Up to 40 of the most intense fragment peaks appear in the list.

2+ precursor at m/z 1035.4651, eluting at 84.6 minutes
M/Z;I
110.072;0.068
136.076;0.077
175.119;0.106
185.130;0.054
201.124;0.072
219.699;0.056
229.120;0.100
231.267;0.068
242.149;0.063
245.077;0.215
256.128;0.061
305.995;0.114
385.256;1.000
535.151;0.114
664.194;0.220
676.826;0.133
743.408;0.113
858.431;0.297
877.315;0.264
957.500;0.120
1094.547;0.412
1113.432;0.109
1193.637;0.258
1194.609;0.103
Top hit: C(pyrocam)FEDENVVHVDGSVDPLR
P(correct): 0.70
Lower-ranked matches: something unlisted (confidence 0.30)
Peak assignments: y3 at 385.26; y10 at 1094.55; y8 at 858.43; b7 at 877.32; y11 at 1193.64; b5 at 664.19; internal-ED at 245.08; y9 at 957.50; b4 at 535.15; y7 at 743.41; b9 at 1113.43; y1 at 175.12; imm. H at 110.07

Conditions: Source organism: Clostridioides difficile 630. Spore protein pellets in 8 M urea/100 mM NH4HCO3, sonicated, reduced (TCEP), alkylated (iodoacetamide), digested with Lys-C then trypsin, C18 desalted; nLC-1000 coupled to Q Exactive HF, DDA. Recorded for this sample: strain: 630; material: spores; extract: total spore proteins, urea 8 M. The peptides result from digestion with trypsin. Note that the data were acquired on Q Exactive HF with HCD fragmentation.